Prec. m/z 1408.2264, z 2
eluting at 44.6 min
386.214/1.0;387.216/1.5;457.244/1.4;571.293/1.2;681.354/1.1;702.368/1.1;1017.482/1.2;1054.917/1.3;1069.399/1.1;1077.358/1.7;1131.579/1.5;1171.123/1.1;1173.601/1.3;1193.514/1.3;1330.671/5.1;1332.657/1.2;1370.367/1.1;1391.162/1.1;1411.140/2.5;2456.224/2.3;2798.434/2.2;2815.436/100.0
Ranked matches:
- FIVN(deam)GSNINQEIPGSLTLAQFNANPR 35%
- FIVNGSN(deam)INQEIPGSLTLAQFNANPR 5%
- FIVNGSNIN(deam)QEIPGSLTLAQFNANPR 5%
Labelled peaks for the leading candidate: y3 (386.214), y4 (457.244), y5 (571.293), y10 (1131.579), y23 (2456.224), b12 (1330.671), p (2815.436)

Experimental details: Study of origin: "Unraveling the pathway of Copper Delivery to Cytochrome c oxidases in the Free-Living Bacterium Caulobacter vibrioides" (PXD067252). Species sampled: Caulobacter vibrioides NA1000. Sample details: strain: NA1000; material: whole cells. Digested with trypsin. Acquisition instrument: timsTOF Pro.